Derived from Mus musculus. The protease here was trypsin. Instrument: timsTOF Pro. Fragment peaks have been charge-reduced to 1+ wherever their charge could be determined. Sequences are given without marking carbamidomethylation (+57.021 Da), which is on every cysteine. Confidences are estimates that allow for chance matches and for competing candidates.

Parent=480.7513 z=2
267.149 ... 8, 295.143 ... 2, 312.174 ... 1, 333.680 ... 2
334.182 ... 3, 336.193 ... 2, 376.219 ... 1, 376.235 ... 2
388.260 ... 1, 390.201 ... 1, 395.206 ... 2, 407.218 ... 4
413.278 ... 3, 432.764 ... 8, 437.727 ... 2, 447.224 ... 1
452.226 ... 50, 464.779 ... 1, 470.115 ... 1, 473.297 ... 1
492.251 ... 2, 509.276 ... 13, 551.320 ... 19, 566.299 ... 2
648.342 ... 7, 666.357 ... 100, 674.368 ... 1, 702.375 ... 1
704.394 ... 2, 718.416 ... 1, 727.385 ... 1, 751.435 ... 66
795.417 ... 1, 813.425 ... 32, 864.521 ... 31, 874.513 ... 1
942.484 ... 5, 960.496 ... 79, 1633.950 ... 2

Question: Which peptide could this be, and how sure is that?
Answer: FFK[hydroxyisobutyryl]GYGR
Confidence in the match: 0.90

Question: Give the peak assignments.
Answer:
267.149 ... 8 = a_2+, 295.143 ... 2 = b_2+, 312.174 ... 1 = ?, 333.680 ... 2 = y_5++
334.182 ... 3 = ?, 336.193 ... 2 = ?, 376.219 ... 1 = ?, 376.235 ... 2 = ?
388.260 ... 1 = ?, 390.201 ... 1 = ?, 395.206 ... 2 = y_3+, 407.218 ... 4 = y_6++
413.278 ... 3 = ?, 432.764 ... 8 = ?, 437.727 ... 2 = ?, 447.224 ... 1 = ?
452.226 ... 50 = y_4+, 464.779 ... 1 = ?, 470.115 ... 1 = ?, 473.297 ... 1 = ?
492.251 ... 2 = b_3-NH3+, 509.276 ... 13 = b_3+, 551.320 ... 19 = ?, 566.299 ... 2 = b_4+
648.342 ... 7 = ?, 666.357 ... 100 = y_5+, 674.368 ... 1 = ?, 702.375 ... 1 = ?
704.394 ... 2 = ?, 718.416 ... 1 = ?, 727.385 ... 1 = ?, 751.435 ... 66 = ?
795.417 ... 1 = ?, 813.425 ... 32 = y_6+, 864.521 ... 31 = ?, 874.513 ... 1 = ?
942.484 ... 5 = ?, 960.496 ... 79 = parent+, 1633.950 ... 2 = ?

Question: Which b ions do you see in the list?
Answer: b2, b3 and b4.

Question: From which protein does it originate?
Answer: Serine/arginine-rich splicing factor 5 (Srsf5, O35326), residues 23 to 29.

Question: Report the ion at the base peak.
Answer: Ion y_5+ is the peak at m/z 666.357: the last 5 residues (KGYGR), charge 1+.